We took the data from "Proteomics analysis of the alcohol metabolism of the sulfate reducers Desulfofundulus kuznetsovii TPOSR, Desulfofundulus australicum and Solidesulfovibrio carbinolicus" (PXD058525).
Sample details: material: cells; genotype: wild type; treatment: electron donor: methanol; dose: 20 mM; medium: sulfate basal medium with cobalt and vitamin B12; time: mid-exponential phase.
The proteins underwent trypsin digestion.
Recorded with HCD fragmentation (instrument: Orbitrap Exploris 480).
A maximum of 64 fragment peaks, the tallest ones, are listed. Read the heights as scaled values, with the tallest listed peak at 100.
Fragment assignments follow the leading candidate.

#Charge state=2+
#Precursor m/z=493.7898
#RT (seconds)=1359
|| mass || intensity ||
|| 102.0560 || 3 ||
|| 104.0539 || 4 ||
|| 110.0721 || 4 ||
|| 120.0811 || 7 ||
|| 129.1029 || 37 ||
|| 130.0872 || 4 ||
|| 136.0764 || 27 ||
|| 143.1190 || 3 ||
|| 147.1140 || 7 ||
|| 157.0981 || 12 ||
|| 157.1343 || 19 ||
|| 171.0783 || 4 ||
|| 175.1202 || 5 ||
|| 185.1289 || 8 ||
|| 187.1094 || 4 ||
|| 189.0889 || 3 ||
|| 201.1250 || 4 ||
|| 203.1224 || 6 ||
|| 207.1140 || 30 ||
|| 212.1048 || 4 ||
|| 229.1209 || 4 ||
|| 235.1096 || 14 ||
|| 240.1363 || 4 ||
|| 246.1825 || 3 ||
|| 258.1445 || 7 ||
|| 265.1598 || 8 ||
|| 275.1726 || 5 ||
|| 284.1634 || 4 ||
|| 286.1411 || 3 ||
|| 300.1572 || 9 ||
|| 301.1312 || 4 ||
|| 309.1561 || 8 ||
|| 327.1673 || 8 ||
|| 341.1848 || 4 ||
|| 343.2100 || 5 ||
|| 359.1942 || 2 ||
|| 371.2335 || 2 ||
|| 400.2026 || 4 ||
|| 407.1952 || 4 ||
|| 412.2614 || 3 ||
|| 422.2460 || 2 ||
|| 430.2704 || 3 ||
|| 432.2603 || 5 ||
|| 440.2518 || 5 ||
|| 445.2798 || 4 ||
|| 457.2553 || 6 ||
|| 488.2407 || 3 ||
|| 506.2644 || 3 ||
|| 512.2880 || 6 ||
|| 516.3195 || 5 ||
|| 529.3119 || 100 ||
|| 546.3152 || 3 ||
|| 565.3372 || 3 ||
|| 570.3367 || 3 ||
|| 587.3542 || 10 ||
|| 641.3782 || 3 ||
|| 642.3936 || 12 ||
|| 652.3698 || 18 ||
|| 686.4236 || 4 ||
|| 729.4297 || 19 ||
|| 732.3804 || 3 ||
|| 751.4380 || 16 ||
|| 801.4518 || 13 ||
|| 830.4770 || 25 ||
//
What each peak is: y1 +R = 175.1202, y4 +GSL = 432.2603, y5 +P = 529.3119, y5(2+) = 265.1598, y6 +L = 642.3936, y7 +S = 729.4297, y8 +T = 830.4770, b2 +GV = 157.0981, b3 +T = 258.1445, y5-NH3 = 512.2880, b3-H2O = 240.1363, b4-H2O = 327.1673, b5-H2O = 440.2518, a2 = 129.1029, TS-H2O internal = 171.0783, TS internal = 189.0889, VT internal = 201.1250
Peptide: GVTSLPGSLR (0.99)
PTMs: none | Theoretical neutral mass: 985.5556 Da | Share of listed intensity explained: 46% | Cleavages seen: 6 of 9 | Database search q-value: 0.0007 | From protein: Glutamine synthetase (C3Y92_17390, A0A4P6HRP6) | Residues: 385-394 | Observed mass: 985.565 Da | Order not shown by the fragments: G1-V2, G7-L9
Further peaks fit a co-eluting peptide: ALDVAAGIAGK, charge 2, m/z 493.29; its peaks: y1 = 147.1140, b2 = 185.1289, y3 = 275.1726, b3 = 300.1572, y5 = 445.2798, y6 = 516.3195, y7 = 587.3542, y8 = 686.4236, y9 = 801.4518